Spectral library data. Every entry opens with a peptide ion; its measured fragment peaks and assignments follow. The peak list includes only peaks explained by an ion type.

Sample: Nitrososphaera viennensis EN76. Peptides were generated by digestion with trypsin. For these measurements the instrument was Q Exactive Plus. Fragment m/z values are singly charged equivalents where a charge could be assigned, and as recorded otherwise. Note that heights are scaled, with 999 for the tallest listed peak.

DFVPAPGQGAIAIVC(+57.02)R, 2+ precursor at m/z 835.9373
120.081 27 imm(F)
141.102 102 int. PA-CO
155.081 22 int. PG
169.097 125 int. PA
175.119 50 y1
235.108 299 a2
263.103 496 b2
268.166 12 int. VPA
283.140 83 int. PGQ
362.170 52 b3
411.198 38 int. PGQGA
434.217 73 y3
524.281 21 int. PGQGAI
547.303 38 y4
606.829 14 y12++
618.339 152 y5
731.425 95 y6
802.452 17 y7
859.478 195 y8
987.540 18 y9
1044.565 123 y10
1141.614 999 y11
1212.654 40 y12
1309.705 743 y13
Reliability: 0.99

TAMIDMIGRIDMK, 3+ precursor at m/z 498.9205
104.053 309 imm(M)
129.103 197 y1-H2O
130.086 51 y1-NH3
145.097 999 a2
147.113 186 y1
173.092 397 b2
175.090 64 int. AM-CO
201.123 39 int. ID-CO
203.085 40 int. AM
217.137 481 int. MI-CO
229.118 26 int. ID
245.132 66 int. MI
278.153 453 y2
360.159 127 int. MID
539.770 28 y9++
596.311 44 y10++
719.384 172 y6
832.465 140 y7
963.505 48 y8
1078.531 245 y9
1322.654 65 y11
Reliability: 0.99